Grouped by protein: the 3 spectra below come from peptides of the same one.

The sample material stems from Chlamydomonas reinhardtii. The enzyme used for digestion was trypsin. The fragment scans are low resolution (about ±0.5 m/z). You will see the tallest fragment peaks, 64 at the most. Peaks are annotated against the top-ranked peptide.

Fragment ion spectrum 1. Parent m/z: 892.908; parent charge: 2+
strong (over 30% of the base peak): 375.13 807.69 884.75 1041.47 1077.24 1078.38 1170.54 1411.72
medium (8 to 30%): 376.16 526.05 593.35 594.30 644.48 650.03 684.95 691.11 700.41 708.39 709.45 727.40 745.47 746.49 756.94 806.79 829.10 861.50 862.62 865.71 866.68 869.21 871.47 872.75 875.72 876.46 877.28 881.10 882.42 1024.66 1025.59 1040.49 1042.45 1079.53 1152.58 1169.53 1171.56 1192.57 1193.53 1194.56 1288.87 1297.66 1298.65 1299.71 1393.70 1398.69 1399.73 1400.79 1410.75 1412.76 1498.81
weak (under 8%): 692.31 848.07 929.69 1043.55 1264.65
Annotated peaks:
- y3, 375.13
- y5, 593.35
- y6, 708.39
- b7-H2O, 727.40
- b7, 745.47
- b7 isotope, 746.49
- y9, 1040.49
- y10, 1169.53
- b11, 1192.57
- y11, 1297.66
- b13-NH3, 1393.70
- y12, 1398.69
- b13, 1410.75
Call: TATITKEGC[Carbamidomethyl]DDAFPMK - almost certain, 99%

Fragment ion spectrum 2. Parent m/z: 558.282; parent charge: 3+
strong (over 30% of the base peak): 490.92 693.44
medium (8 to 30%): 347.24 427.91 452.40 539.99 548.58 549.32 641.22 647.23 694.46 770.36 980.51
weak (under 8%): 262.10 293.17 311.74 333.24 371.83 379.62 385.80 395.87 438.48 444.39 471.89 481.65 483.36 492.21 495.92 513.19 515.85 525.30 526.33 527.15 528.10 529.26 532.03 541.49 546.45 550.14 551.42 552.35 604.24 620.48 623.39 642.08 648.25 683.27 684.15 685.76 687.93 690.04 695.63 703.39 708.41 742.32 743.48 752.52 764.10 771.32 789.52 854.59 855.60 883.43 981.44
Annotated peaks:
- y2, 262.10
- b7^2, 347.24
- b8^2, 395.87
- b9^2, 452.40
- y8^2, 490.92
- b5, 525.30
- y9^2, 526.33
- y5, 683.27
- y12^2, 687.93
- b7, 693.44
- b7 isotope, 694.46
- y6, 770.36
- y6 isotope, 771.32
- y7, 883.43
- y8, 980.51
- y8 isotope, 981.44
Call: GLKPEPAPLSEYEDK - almost certain, 99%

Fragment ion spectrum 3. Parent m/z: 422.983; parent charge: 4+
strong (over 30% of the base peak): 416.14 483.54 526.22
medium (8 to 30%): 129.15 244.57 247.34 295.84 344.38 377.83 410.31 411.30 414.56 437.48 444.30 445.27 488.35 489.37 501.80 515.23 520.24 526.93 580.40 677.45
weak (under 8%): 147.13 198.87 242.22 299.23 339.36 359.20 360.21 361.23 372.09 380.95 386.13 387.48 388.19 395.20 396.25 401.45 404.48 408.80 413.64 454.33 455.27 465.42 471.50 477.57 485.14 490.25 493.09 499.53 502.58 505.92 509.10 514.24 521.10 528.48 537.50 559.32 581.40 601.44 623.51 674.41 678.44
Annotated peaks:
- y1-H2O, 129.15
- y1, 147.13
- b2, 242.22
- y4^2, 244.57
- b6^2, 344.38
- y10^3, 377.83
- y11^3, 416.14
- y8^2, 437.48
- b4, 444.30
- b4 isotope, 445.27
- y13^3, 483.54
- y4, 488.35
- y9^2, 501.80
- b14^3, 515.23
- y14^3, 526.22
- b5, 559.32
Call: LKSDDKELSGKPLMK - almost certain, 99%

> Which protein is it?
Elongation factor Tu, chloroplastic (CHLRE_12g516200v5, A8JHX9).

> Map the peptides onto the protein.
LKSDDKELSGKPLMK (307-321), TATITKEGCDDAFPMK (466-481), GLKPEPAPLSEYEDK (830-844).

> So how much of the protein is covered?
That is 46 of 845 residues, so 5%.